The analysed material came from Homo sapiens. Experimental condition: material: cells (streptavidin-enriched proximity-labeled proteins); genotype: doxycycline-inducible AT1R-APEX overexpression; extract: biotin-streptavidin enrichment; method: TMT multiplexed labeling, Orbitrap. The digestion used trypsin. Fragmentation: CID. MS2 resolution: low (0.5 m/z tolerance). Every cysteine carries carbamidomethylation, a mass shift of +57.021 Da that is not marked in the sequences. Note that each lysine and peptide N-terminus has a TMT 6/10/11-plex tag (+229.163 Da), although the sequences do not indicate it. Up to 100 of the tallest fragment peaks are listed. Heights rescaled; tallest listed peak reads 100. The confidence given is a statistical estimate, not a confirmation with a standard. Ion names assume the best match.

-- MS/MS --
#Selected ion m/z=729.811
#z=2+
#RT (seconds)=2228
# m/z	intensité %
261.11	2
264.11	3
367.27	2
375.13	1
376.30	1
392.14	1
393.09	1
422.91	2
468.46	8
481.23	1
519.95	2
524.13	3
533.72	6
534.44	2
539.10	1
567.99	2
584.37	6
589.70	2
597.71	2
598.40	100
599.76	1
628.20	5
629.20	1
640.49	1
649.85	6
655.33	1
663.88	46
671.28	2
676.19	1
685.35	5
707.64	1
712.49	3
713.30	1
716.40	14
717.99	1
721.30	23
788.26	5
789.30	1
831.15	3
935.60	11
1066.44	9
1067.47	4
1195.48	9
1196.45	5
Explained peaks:
* 598.40 = b7²⁺
* 663.88 = b8²⁺
* 935.60 = b5
* 1066.44 = b6
* 1195.48 = b7
* 468.46 = b5²⁺
* 533.72 = b6²⁺
* 1196.45 = b7+i
* 788.26 = b4
* 628.20 = b3
* 1067.47 = b6+i
* 264.11 = y2
* 524.13 = y4
* 831.15 = y6
* 671.28 = y5
* 629.20 = b3+i
* 789.30 = b4+i
Peptide candidates:
1. HNFCFMEMN: firm
Formula: C60[13C]4H92N15[15N]O17S3; Matched intensity: 72%; Bond coverage: 6 of 8; Observed mass: 1457.607 Da